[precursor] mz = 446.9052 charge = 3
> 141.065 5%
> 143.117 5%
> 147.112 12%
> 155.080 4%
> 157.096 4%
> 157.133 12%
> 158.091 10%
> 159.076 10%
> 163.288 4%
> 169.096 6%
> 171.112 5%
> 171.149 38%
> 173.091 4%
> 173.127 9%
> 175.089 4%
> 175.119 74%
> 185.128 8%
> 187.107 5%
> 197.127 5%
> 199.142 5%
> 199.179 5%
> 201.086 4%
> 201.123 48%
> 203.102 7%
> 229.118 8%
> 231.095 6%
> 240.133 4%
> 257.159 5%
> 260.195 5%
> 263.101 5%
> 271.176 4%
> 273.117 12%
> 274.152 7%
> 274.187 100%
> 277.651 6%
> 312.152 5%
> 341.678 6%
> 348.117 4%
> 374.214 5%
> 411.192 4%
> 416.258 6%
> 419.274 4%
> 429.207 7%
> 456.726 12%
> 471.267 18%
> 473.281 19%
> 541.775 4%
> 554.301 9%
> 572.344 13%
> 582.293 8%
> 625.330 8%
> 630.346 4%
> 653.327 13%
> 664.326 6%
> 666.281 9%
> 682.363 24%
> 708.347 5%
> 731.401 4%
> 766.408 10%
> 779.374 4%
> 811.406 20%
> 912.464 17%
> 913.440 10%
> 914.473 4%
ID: VVDLTEGAHIER (very strong)
Taxon: Cupriavidus metallidurans
Fragment matches: y1-NH3 = 158.09 | a2 = 171.15 | y1 = 175.12 | b2 = 199.14 | y4++ = 277.65 | y6++ = 341.68 | y8++ = 456.73 | y4 = 554.30 | y5 = 625.33 | y6 = 682.36 | y7 = 811.41 | y8 = 912.46
Apparently also in the isolation window: RPQAEALVGQLR, 3+, precursor 446.59. Ions: y3 = 416.26 | y4 = 473.28 | y5 = 572.34 | b5 = 582.29

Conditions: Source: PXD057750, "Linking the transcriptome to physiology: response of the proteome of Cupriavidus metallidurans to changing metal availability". Species of origin: Cupriavidus metallidurans CH34. Cupriavidus metallidurans CH34 and its plasmid-free derivative AE104 were challenged with a toxic metal mix or starved of metals with EDTA and compared with untreated controls. Label-free bottom-up proteomics measured the proteome changes after 3 hours (1.5 cell duplications), in soluble and membrane fractions. Sample details: medium: Tris-buffered mineral salt medium with sodium gluconate. The digesting enzyme was trypsin. The peptide ions were fragmented by HCD; the mass spectrometer was Orbitrap Exploris 480.